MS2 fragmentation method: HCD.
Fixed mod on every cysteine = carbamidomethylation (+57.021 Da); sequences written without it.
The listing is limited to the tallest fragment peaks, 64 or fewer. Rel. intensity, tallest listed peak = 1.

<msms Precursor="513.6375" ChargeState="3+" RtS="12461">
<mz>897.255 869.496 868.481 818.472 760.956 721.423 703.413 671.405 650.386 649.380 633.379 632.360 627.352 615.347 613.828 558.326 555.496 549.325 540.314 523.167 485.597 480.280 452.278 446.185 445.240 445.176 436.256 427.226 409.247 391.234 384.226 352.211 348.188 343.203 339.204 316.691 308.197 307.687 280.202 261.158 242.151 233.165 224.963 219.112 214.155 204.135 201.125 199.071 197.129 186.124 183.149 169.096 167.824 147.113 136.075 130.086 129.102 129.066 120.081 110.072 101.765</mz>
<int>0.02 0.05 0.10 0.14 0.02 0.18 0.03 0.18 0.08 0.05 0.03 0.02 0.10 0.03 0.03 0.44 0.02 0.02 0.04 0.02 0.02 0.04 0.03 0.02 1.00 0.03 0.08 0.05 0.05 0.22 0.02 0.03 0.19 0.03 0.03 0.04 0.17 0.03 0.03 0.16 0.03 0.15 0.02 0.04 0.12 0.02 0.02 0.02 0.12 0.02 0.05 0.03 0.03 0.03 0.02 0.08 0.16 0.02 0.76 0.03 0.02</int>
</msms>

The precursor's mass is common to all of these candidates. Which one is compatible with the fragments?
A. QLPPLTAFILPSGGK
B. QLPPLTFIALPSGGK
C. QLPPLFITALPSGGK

A

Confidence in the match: 99%
Assignments:
| m/z | ion |
|---|---|
| 147.11 | y1+ |
| 204.14 | y2+ |
| 261.16 | y3+ |
| 348.19 | y4+ |
| 445.24 | y5+ |
| 558.33 | y6+ |
| 671.41 | y7+ |
| 818.47 | y8+ |
| 649.38 | y13++ |
| 242.15 | b2+ |
| 339.20 | b3+ |
| 436.26 | b4+ |
| 650.39 | b6+ |
| 721.42 | b7+ |
| 868.48 | b8+ |
| 129.10 | y1-H2O+ |
| 130.09 | y1-NH3+ |
| 186.12 | y2-H2O+ |
| 427.23 | y5-H2O+ |
| 540.31 | y6-H2O+ |
| 703.41 | b7-H2O+ |
| 214.16 | a2+ |
| 219.11 | int(AF) |
| 308.20 | int(LPP) |
| 409.25 | int(PPLT) |
| 480.28 | int(PPLTA) |
| 627.35 | int(PPLTAF) |
| 120.08 | immonium F |